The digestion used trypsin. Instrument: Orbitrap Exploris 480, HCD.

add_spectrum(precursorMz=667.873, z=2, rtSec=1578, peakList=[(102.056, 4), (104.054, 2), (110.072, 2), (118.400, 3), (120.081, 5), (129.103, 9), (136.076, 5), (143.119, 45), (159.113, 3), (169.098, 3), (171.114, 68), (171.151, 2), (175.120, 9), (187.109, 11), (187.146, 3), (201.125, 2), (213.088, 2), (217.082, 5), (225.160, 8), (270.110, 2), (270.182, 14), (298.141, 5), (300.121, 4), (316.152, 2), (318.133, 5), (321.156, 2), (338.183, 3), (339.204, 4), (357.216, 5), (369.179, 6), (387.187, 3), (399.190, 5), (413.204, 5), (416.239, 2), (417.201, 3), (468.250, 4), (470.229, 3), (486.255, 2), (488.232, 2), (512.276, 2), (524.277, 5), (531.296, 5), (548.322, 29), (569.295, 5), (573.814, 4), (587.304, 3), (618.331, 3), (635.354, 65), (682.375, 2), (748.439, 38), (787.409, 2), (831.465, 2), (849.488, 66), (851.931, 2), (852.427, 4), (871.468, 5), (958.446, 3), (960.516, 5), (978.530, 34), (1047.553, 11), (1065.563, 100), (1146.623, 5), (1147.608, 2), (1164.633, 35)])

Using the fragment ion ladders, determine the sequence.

The precursor's neutral mass is 1333.731 Da, given m/z 667.873 and charge 2+.

Stepping through the y ions from the C-terminus, beginning from water plus a proton (19.018):
y1 175.120: +156.102 = R
y2 338.183: +163.063 = Y
y4 548.322: +210.139 = a gap (could be L/I + P, in either order)
y5 635.354: +87.032 = S
y6 748.439: +113.085 = L/I
y7 849.488: +101.049 = T
y8 978.530: +129.042 = E
y9 1065.563: +87.033 = S
y10 1164.633: +99.070 = V
From the final y ion to the whole peptide (MH+): 170.11 = a gap (could be A + V, or G + L/I, in either order)

b ladder, starting at 1.007 for a proton, read from the N-terminus:
b2 171.114: +170.107 = a gap (could be A + V, or G + L/I, in either order)
b3 270.182: +99.068 = V
b4 357.216: +87.034 = S
b5 486.255: +129.039 = E
b6 587.304: +101.049 = T

So far the sequence reads {170.107}VSETLS{210.139}YR, with masses in place of the unread parts. L = Leu or Ile.

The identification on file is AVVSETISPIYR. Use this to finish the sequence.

The gap of 170.107 is AV, calculated 170.106.
The gap of 210.139 is PI, calculated 210.137.
The whole peptide comes to 1333.724 Da, against 1333.731 measured.

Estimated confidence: almost certain, 99%
Peak annotations: 102.056 is imm. E | 136.076 is imm. Y | 143.119 is a2 | 159.113 is int(VS-28) | 169.098 is int(VS-18) | 171.114 is b2 | 175.120 is y1 | 187.109 is int(VS) | 201.125 is int(IS) | 217.082 is int(SE) | 270.182 is b3 | 298.141 is int(VSE-18) | 300.121 is int(SET-18) | 316.152 is int(VSE) | 318.133 is int(SET) | 321.156 is y2-17 | 338.183 is y2 | 339.204 is b4-18 | 357.216 is b4 | 416.239 is y7-18(2+) | 417.201 is int(VSET) | 468.250 is b5-18 | 486.255 is b5 | 524.277 is y9-18(2+) | 531.296 is y4-17 | 548.322 is y4 | 569.295 is b6-18 | 573.814 is y10-18(2+) | 587.304 is b6 | 618.331 is y5-17 | 635.354 is y5 | 682.375 is b7-18 | 748.439 is y6 | 849.488 is y7 | 960.516 is y8-18 | 978.530 is y8 | 1047.553 is y9-18 | 1065.563 is y9 | 1146.623 is y10-18 | 1147.608 is y10-17 | 1164.633 is y10